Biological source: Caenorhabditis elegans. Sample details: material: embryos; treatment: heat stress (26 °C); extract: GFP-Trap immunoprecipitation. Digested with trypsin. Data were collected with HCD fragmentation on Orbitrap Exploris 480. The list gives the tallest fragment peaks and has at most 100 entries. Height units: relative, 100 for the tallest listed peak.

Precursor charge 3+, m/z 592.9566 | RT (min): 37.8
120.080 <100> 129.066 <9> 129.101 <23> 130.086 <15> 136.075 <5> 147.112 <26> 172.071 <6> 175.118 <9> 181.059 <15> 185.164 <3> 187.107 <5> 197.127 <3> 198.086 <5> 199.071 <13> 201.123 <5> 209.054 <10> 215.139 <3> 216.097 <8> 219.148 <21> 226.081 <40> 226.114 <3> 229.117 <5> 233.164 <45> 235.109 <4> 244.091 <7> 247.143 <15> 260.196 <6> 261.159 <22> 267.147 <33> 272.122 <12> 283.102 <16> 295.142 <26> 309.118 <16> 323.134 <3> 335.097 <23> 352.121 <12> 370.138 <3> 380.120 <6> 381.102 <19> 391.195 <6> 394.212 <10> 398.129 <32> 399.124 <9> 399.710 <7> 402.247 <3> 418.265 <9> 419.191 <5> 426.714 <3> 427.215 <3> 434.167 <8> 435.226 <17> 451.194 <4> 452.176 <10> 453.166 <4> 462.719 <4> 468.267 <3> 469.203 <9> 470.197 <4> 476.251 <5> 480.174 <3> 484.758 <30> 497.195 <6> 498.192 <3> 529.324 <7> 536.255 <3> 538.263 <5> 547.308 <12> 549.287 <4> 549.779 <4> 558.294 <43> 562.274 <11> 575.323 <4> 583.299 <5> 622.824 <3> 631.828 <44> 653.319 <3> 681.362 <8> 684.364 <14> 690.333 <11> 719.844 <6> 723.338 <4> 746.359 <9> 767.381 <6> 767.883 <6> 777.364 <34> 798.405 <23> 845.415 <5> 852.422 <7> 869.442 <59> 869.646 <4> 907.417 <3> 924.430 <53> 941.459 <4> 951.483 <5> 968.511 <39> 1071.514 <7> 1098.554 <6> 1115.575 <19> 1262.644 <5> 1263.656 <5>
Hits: {"ENGDVFFVANHEGTIK": "99%"}
Modifications: none; Formula: C79H117N21O26; Monoisotopic mass: 1775.8479 Da; Bond coverage: 12 of 15; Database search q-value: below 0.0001; Precursor neutral mass: 1775.848 Da; Residues whose order the peaks leave open: E1-N2, G3-D4, G13-T14
Peaks accounted for:
| m/z | ion |
|---|---|
| 120.080 | F immonium |
| 129.101 | y1-H2O |
| 130.086 | y1-NH3 |
| 147.112 | y1 |
| 172.071 | internal-NG |
| 197.127 | internal-TI-H2O |
| 201.123 | y4-NH3(2+) |
| 215.139 | internal-TI |
| 216.097 | a2 |
| 219.148 | internal-VF-CO |
| 226.081 | b2-H2O |
| 244.091 | b2 |
| 247.143 | internal-VF |
| 260.196 | y2 |
| 267.147 | internal-FF-CO |
| 272.122 | internal-GDV |
| 283.102 | b3-H2O |
| 295.142 | internal-FF |
| 391.195 | y7-NH3(2+) |
| 394.212 | internal-VFF |
| 398.129 | b4-H2O |
| 399.710 | y7(2+) |
| 418.265 | y4 |
| 419.191 | internal-GDVF |
| 426.714 | y8-NH3(2+) |
| 427.215 | y8-NH3(2+) 13C |
| 435.226 | y8(2+) |
| 476.251 | y9-NH3(2+) |
| 484.758 | y9(2+) |
| 497.195 | b5-H2O |
| 547.308 | y5 |
| 549.287 | y10-H2O(2+) |
| 549.779 | y10-NH3(2+) |
| 558.294 | y10(2+) |
| 622.824 | y11-H2O(2+) |
| 631.828 | y11(2+) |
| 681.362 | y12(2+) |
| 684.364 | y6 |
| 767.381 | y14(2+) |
| 767.883 | y14(2+) 13C |
| 798.405 | y7 |
| 852.422 | y8-NH3 |
| 869.442 | y8 |
| 951.483 | y9-NH3 |
| 968.511 | y9 |
| 1098.554 | y10-NH3 |
| 1115.575 | y10 |
| 1262.644 | y11 |
| 1263.656 | y11 13C |